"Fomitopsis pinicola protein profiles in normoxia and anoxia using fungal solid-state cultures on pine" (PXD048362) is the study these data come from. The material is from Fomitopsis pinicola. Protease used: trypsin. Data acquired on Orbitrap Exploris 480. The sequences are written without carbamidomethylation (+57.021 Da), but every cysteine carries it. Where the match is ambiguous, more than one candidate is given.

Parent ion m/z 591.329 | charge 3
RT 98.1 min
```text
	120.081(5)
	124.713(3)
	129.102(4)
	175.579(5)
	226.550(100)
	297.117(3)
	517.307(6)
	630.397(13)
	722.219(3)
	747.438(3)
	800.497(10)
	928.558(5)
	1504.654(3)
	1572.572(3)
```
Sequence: LGVDSIAGMQGLLTQLR
Estimated confidence: very likely, 90%
Alternative assignments: nothing close
Formula: C76H134N22O24S
Calculated mass: 1770.9662 Da
Explained intensity: 20%
Source protein: Defective in cullin neddylation protein (FOMPIDRAFT_1051135, S8E141)
Measured neutral mass: 1770.965 Da
Peak annotations: 517.307: y4 | 630.397: y5 | 800.497: y7 | 928.558: y8